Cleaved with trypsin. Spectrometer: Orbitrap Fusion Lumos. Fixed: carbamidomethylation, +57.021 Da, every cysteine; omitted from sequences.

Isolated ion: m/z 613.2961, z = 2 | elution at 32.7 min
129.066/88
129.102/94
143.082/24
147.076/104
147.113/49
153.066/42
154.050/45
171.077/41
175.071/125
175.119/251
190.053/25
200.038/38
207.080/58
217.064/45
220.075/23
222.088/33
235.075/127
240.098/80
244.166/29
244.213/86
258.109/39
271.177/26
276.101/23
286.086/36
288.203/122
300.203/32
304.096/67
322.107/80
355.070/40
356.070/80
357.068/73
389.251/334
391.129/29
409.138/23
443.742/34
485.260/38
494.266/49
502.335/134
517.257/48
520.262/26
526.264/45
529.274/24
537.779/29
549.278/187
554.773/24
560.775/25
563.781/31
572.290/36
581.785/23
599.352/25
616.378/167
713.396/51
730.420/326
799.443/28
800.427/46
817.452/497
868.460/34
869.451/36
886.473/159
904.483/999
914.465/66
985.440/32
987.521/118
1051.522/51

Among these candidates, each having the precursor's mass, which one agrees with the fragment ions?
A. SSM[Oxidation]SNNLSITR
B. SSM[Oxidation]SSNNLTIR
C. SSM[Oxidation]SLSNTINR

The answer is B. Looking at matched b and y ions, we get 9 for A, 13 for B and 8 for C.

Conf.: confident, 99%
Annotated peaks:
- a(2), 147.076
- b(2), 175.071
- y(1), 175.119
- SM[Oxidation]-CO internal, 207.080
- SM[Oxidation]-H2O internal, 217.064
- SM[Oxidation] internal, 235.075
- b(3)-CH4SO, 258.109
- y(2)-NH3, 271.177
- y(2), 288.203
- b(3)-H2O, 304.096
- b(3), 322.107
- y(3), 389.251
- b(4)-H2O, 391.129
- b(4), 409.138
- y(8)-H2O 2+, 443.742
- y(9)-CH4SO 2+, 494.266
- y(4), 502.335
- y(9)-H2O 2+, 517.257
- y(9) 2+, 526.264
- y(10)-H2O 2+, 560.775
- y(5)-NH3, 599.352
- y(5), 616.378
- y(6)-NH3, 713.396
- y(6), 730.420
- y(7)-H2O, 799.443
- y(7)-NH3, 800.427
- y(7), 817.452
- y(8)-H2O, 886.473
- y(8), 904.483
- y(9)-CH4SO, 987.521
- y(9), 1051.522